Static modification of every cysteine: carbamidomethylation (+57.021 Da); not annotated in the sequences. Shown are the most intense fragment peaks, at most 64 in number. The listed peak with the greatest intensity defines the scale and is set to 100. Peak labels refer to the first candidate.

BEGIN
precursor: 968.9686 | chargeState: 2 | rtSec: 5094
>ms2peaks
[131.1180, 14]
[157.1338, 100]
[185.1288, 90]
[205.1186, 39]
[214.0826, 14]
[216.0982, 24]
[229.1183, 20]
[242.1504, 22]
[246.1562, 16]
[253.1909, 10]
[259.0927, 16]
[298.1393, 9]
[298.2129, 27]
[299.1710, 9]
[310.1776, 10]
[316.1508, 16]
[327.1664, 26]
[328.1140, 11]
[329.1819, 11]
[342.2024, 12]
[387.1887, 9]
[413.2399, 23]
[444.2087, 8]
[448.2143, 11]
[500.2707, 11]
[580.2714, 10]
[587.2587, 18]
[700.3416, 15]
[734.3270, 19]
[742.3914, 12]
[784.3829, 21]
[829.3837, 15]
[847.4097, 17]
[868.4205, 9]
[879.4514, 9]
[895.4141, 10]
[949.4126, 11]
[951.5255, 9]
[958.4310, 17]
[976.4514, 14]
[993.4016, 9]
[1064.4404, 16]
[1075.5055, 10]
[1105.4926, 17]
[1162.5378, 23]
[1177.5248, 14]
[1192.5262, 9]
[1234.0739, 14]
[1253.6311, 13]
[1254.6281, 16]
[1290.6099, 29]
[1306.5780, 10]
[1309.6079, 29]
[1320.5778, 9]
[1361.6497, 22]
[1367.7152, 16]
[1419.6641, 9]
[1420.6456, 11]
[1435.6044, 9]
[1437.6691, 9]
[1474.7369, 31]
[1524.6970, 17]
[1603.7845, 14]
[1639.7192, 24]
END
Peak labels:
205.12 y2
784.38 y7
1075.51 y9
1162.54 y10
1309.61 y11
1437.67 y12
1524.70 y13
1639.72 y14
185.13 b2
298.21 b3
413.24 b4
500.27 b5
1290.61 b11
1361.65 b12
1474.74 b13
1603.78 b14
316.15 y3-H2O
895.41 y8-NH3
448.21 y8-NH3(2+)
1419.66 y12-H2O
1420.65 y12-NH3
157.13 a2
216.10 internal SQ
229.12 internal LD
259.09 internal EE
342.20 internal LLD
444.21 internal LDSQ
First choice: ALLDSQFSYQHAIEESV 0.99
Calculated mass: 1935.9214 Da | Share of listed intensity explained: 57% | Protein's organism: Homo sapiens | Stretches of unproven order: A1-L2, Y9-Q10, S16-V17

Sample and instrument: The sample was prepared from Homo sapiens. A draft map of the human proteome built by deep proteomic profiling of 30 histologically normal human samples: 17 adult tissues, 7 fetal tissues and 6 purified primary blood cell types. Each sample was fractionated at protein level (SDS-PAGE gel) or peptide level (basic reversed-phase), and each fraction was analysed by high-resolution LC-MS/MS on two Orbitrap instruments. Conditions of this sample: clinical group: histologically normal; time: fetal; material: liver; extract: basic reversed-phase peptide fractionation; method: basic reversed-phase fractionation, LTQ Orbitrap Elite; fraction: 11. The technique used to fragment the peptides was HCD.